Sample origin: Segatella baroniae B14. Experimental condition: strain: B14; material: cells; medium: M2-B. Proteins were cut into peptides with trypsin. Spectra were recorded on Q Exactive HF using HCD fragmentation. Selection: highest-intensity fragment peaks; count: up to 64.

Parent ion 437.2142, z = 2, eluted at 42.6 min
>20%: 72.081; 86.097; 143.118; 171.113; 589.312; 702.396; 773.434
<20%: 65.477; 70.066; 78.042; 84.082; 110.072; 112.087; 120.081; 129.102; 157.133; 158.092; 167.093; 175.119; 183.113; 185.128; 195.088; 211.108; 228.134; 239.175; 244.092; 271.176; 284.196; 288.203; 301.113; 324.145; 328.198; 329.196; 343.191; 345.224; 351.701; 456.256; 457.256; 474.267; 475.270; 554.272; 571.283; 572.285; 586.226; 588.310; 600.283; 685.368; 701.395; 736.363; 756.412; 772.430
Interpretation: HGFEDLR [45%]
Interpreted peaks:
| m/z | ion |
|---|---|
| 86.097 | L/I immonium |
| 110.072 | H immonium |
| 288.203 | y2 |
| 175.119 | y1 |
| 120.081 | F immonium |
| 195.088 | b2 |
| 736.363 | y6 |
| 158.092 | y1-NH3 |
| 586.226 | b5 |
| 271.176 | y2-NH3 |
| 324.145 | b3-H2O |
| 112.087 | R-NH3 immonium |
| 167.093 | a2 |